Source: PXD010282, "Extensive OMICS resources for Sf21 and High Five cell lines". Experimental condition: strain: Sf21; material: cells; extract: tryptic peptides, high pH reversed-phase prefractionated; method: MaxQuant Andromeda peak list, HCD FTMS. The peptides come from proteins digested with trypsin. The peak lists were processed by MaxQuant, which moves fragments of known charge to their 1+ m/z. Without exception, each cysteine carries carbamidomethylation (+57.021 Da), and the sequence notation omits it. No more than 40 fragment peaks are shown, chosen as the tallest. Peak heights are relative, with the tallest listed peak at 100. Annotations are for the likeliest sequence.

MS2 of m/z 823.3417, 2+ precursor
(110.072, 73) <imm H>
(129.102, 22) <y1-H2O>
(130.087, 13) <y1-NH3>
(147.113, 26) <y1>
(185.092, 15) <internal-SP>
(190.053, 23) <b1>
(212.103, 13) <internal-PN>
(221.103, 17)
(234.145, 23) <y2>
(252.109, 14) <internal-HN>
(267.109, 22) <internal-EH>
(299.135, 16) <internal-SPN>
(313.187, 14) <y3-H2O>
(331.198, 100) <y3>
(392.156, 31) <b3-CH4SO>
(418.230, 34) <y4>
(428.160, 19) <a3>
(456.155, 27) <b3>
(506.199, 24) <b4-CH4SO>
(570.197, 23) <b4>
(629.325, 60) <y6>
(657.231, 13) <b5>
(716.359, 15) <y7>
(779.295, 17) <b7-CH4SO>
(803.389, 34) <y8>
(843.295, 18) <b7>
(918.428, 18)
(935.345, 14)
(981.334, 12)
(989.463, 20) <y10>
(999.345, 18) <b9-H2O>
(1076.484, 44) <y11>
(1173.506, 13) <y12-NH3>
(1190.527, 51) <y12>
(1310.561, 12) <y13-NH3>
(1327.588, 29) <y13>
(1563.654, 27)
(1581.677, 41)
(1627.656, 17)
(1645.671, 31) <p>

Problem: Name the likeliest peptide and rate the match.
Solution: [Acetyl]-M[Oxidation]EHNSADSSPNSPSK
Chance of being right: 99%

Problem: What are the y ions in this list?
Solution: y1, y2, y3, y4, y6, y7, y8, y10, y11, y12 and y13.

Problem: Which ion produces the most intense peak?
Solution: m/z 331.198 corresponds to y3, i.e. the last 3 residues (PSK), charge 1+.

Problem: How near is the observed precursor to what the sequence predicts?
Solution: The calculated m/z equals 823.3416; accordingly, the error equals +0.2 ppm.

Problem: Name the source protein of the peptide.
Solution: TBC1 domain family member 5 isoform X1 (LOC118268589, A0A9R0F6J0, Spodoptera frugiperda), residues 1 to 15.